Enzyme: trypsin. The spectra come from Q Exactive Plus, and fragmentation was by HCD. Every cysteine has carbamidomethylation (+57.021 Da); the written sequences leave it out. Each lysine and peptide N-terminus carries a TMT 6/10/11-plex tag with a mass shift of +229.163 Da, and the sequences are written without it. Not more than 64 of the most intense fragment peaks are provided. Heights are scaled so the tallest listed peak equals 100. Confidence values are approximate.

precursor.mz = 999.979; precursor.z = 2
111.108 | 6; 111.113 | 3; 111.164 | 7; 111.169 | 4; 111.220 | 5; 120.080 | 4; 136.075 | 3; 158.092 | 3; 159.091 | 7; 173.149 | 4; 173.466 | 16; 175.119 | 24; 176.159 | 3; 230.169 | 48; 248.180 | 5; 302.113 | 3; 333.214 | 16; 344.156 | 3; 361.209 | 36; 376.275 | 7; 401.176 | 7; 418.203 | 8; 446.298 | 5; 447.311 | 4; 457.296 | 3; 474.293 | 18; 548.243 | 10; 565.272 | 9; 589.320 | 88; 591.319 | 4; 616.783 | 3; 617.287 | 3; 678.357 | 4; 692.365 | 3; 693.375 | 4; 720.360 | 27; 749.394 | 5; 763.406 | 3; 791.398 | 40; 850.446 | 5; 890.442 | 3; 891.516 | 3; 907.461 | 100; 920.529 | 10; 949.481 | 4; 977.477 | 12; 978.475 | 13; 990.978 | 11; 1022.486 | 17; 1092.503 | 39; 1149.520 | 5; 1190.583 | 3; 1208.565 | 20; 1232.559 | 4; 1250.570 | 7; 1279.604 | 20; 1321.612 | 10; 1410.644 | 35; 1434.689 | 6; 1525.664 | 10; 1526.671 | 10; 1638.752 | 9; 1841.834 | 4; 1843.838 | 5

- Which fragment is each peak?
  175.119 -> y1, 418.203 -> y4, 565.272 -> y5, 678.357 -> y6, 749.394 -> y7, 850.446 -> y8, 907.461 -> y9, 1022.486 -> y10, 1208.565 -> y11, 1279.604 -> y12, 1410.644 -> y13, 1525.664 -> y14, 1638.752 -> y15, 361.209 -> b1, 474.293 -> b2, 589.320 -> b3, 720.360 -> b4, 791.398 -> b5, 977.477 -> b6, 1092.503 -> b7, 1149.520 -> b8, 1250.570 -> b9, 1321.612 -> b10, 1434.689 -> b11, 158.092 -> y1-NH3, 344.156 -> y3-NH3, 401.176 -> y4-NH3, 548.243 -> y5-NH3, 890.442 -> y9-NH3, 1232.559 -> b9-H2O, 333.214 -> a1, 446.298 -> a2, 692.365 -> a4, 763.406 -> a5, 949.481 -> a6, 990.978 -> parent-H2O++, 302.113 -> internal-WD, 120.080 -> imm. F, 159.091 -> imm. W, 230.169 -> tag ion, 978.475 -> b6 isotope, 1526.671 -> y14 isotope

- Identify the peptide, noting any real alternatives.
  1. MLDMAWDGTAIFGGER (prob. 99%)

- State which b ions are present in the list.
  b1, b2, b3, b4, b5, b6, b7, b8, b9, b10 and b11.

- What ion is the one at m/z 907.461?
  The m/z 907.461 peak is y9, meaning the last 9 residues (GTAIFGGER), charge 1+.

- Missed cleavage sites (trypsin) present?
  Count: 0.